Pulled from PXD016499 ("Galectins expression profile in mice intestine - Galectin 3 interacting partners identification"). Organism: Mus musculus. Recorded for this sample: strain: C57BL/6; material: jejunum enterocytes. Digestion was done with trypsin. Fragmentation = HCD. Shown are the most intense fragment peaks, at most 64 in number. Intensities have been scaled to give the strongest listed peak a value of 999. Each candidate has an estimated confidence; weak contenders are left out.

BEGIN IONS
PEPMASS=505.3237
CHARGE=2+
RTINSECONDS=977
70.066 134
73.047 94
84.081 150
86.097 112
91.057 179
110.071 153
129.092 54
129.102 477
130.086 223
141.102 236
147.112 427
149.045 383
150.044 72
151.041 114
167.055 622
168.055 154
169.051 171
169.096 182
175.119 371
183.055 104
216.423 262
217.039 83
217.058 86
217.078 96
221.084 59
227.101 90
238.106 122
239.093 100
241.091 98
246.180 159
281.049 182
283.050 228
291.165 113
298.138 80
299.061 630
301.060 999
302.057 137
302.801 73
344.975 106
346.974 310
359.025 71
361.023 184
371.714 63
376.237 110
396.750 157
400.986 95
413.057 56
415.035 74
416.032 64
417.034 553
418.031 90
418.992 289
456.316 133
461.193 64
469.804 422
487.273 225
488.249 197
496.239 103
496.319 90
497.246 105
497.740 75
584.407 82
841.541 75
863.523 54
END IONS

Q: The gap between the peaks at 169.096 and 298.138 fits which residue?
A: The residue matching the gap of 129.042 is glutamate (E), residue mass 129.043.

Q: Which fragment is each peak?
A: P immonium (70.066), K-NH3 immonium (84.081), L/I immonium (86.097), y1-H2O (129.102), y1-NH3 (130.086), a2 (141.102), y1 (147.112), b2 (169.096), y2 (246.180), b3 (298.138), y4 (456.316), y8(2+) (469.804), p-H2O(2+) (496.319), y5 (584.407), y7 (841.541), b8 (863.523)

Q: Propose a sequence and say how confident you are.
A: APEKKPLVK [0.99]